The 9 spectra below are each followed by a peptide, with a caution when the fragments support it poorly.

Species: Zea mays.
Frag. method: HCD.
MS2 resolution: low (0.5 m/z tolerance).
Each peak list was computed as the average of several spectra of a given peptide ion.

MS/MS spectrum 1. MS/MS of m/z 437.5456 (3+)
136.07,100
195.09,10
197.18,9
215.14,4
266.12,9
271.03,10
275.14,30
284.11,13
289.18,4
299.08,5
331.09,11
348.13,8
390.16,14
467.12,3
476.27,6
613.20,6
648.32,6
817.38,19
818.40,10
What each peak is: 275.14: y2, 390.16: y3, 817.38: y7, 348.13: b3-NH3, 476.27: b4-H2O, 136.07: Imm-Y, 818.40: y7 13C
Putative peptide: NYSEGLQEDKK [high]

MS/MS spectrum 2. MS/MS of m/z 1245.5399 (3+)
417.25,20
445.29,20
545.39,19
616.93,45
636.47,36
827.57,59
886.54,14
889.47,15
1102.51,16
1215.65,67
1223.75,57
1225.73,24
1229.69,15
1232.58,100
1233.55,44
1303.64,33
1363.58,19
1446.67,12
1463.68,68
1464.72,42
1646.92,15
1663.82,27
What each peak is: 636.47: y5, 1232.58: y10, 616.93: y10²⁺, 1303.64: y11, 1463.68: y12, 1663.82: y14, 445.29: b4, 1102.51: b10, 1215.65: b11, 889.47: b16²⁺, 1446.67: y12-NH3, 417.25: a4, 1233.55: y10 13C, 1464.72: y12 13C
Putative peptide: MPSEPNLEFGIPSQYSYMTVC(cam)APSC(cam)HDC(cam)STLR [high]

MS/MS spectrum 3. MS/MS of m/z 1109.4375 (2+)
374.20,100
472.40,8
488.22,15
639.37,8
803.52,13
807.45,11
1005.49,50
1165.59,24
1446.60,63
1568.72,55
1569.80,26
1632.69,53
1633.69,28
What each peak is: 639.37: y5, 1446.60: y12, 1632.69: y13, 374.20: b3, 807.45: y7-H2O
Putative peptide: NVC(cam)LVWGC(cam)C(cam)PM(ox)EGATC(cam)C(cam)K [low]

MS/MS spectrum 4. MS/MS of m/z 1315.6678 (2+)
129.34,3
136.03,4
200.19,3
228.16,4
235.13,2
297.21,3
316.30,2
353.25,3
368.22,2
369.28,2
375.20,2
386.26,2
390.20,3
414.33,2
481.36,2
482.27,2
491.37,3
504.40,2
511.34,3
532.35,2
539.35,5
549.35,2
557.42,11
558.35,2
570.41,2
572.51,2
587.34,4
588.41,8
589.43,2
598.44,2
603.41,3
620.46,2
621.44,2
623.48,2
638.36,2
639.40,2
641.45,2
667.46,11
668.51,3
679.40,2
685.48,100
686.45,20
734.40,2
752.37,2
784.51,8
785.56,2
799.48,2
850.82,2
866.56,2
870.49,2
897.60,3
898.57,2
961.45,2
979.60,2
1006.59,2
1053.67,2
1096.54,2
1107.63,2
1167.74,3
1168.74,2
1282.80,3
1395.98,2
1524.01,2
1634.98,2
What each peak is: 390.20: y3, 491.37: y4, 588.41: y5, 685.48: y6, 784.51: y7, 897.60: y8, 1053.67: y10, 1167.74: y11, 1282.80: y12, 1395.98: y13, 228.16: b2, 386.26: b4, 549.35: b5, 620.46: b6, 1107.63: b10, 570.41: y5-H2O, 667.46: y6-H2O, 297.21: b3-H2O, 368.22: b4-H2O, 532.35: b5-NH3, 603.41: b6-NH3, 734.40: b7-NH3, 200.19: a2, 136.03: Imm-Y, 589.43: y5 13C, 686.45: y6 13C, 785.56: y7 13C, 898.57: y8 13C, 1168.74: y11 13C
Putative peptide: NISAYAMDLQQLDNGVIVPPTGWK [very high]

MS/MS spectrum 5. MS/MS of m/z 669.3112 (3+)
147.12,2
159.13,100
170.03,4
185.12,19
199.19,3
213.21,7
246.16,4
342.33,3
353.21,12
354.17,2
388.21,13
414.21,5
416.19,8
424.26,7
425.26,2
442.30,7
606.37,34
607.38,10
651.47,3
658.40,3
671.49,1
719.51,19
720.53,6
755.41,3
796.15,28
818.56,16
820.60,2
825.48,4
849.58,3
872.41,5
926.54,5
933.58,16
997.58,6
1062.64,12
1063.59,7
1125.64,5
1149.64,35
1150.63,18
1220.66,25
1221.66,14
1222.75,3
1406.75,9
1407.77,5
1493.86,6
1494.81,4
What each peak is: 606.37: y4, 719.51: y5, 818.56: y6, 933.58: y7, 1062.64: y8, 1149.64: y9, 1220.66: y10, 1406.75: y11, 1493.86: y12, 796.15: y13²⁺, 416.19: b4, 442.30: y3-NH3, 213.21: b3-NH3, 926.54: b9-H2O, 388.21: a4, 159.13: Imm-W, 607.38: y4 13C, 720.53: y5 13C, 1063.59: y8 13C, 1150.63: y9 13C, 1221.66: y10 13C, 1407.77: y11 13C, 1494.81: y12 13C
Putative peptide: N(deam)GGWPSWASEDVIFFHR [very high]

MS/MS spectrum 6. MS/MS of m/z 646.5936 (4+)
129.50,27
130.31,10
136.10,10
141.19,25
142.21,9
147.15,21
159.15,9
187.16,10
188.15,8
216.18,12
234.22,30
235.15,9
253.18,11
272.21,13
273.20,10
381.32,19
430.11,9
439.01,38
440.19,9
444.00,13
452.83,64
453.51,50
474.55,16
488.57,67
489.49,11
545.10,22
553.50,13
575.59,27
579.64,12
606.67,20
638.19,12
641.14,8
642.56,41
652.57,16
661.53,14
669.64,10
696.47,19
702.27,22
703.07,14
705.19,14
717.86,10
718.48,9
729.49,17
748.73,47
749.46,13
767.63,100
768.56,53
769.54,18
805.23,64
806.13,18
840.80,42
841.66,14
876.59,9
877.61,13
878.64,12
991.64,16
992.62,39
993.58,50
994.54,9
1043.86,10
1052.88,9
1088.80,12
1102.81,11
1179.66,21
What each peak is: 147.15: y1, 234.22: y2, 381.32: y3, 575.59: y10²⁺, 661.53: y12²⁺, 705.19: y13²⁺, 805.23: y15²⁺, 840.80: y16²⁺, 606.67: y17³⁺, 553.50: b5, 652.57: b6, 767.63: b7, 452.83: b8²⁺, 488.57: b9²⁺, 1088.80: b10, 545.10: b10²⁺, 717.86: b14²⁺, 1052.88: b20²⁺, 702.27: b20³⁺, 216.18: y2-H2O, 253.18: b2-NH3, 749.46: b7-H2O, 876.59: a8, 748.73: y14²⁺ or y21³⁺, 642.56: precursor-H2O⁴⁺, 768.56: b7 13C
Putative peptide: LRAVLVDHALSSGDAEREPSVFSK [very high]

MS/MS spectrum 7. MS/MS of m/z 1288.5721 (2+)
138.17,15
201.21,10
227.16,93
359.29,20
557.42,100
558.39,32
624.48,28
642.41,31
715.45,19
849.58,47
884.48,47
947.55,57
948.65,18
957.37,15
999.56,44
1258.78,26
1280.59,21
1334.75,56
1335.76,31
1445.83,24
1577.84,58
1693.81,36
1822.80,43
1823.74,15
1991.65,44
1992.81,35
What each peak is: 947.55: y9, 1334.75: y12, 1577.84: y14, 227.16: b2, 642.41: b7, 884.48: b9, 999.56: b10, 201.21: y2-NH3, 715.45: y7-H2O, 1445.83: y13-H2O, 624.48: b7-H2O, 557.42: a6, 948.65: y9 13C, 1335.76: y12 13C
Putative peptide: PETSGLGLEDNEEEEVDETGVEAK [high]

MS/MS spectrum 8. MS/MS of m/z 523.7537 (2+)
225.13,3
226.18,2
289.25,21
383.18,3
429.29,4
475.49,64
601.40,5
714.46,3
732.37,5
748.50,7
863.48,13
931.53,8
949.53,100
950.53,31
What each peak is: 289.25: y3, 949.53: y9, 475.49: y9²⁺, 931.53: y9-H2O, 601.40: a6, 950.53: y9 13C
Putative peptide: PSDSEIEAAK [low]

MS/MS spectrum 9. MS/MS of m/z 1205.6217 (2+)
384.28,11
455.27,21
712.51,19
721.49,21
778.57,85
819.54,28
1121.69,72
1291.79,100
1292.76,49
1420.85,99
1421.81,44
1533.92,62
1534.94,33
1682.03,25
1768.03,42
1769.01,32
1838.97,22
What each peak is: 721.49: y7, 778.57: y8, 1121.69: y11, 1291.79: y13, 1420.85: y14, 1533.92: y15, 1768.03: y17, 1838.97: y18, 712.51: b8-H2O, 1292.76: y13 13C, 1421.81: y14 13C, 1534.94: y15 13C, 1769.01: y17 13C
Putative peptide: NDAAVTASFIEGLTLEGPLGHAAR [high]